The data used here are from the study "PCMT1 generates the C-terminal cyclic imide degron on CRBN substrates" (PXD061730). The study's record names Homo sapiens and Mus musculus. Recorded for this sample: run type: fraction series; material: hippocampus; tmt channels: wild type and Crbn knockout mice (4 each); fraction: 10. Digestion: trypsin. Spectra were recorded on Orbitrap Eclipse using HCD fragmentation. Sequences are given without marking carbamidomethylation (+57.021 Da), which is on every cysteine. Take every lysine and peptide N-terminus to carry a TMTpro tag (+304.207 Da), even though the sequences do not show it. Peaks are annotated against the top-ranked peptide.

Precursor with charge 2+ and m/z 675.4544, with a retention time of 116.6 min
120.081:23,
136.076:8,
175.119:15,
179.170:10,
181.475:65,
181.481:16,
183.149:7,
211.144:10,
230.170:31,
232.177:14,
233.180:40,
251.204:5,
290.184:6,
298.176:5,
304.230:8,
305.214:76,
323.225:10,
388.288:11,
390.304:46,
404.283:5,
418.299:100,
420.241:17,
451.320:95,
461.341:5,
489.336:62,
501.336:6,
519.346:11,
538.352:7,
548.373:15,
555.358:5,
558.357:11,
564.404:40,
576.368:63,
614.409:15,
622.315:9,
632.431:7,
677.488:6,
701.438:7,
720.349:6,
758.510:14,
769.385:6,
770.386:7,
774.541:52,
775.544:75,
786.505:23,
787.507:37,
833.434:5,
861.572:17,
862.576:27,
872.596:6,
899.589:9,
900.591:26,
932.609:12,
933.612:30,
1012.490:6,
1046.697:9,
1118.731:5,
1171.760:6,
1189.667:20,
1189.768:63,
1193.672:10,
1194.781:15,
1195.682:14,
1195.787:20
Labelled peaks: y1 +K 451.320, y2 +L 564.404, y3 +L 677.488, y4 +P 774.541, y5 +S 861.572, y6 +A 932.609, b1 +L 418.299, b2 +A 489.336, b3 +S 576.368, b5 +PL 786.505, b6 +L 899.589, b3-H2O 558.357, a1 390.304, a2 461.341, a3 548.373, a5 758.510, internal SPL 298.176, whole tag 305.214
Rank 1: LASPLLK [high, 99%]
Modifications: only the fixed ones
Chemical formula: C51[13C]14H114N10[15N]4O15
Monoisotopic mass: 1348.8939 Da
From protein: Delta-1-pyrroline-5-carboxylate synthase (Aldh18a1, Q9Z110)
Position in protein: 418-424
Organism: Mus musculus
Neutral mass: 1348.894 Da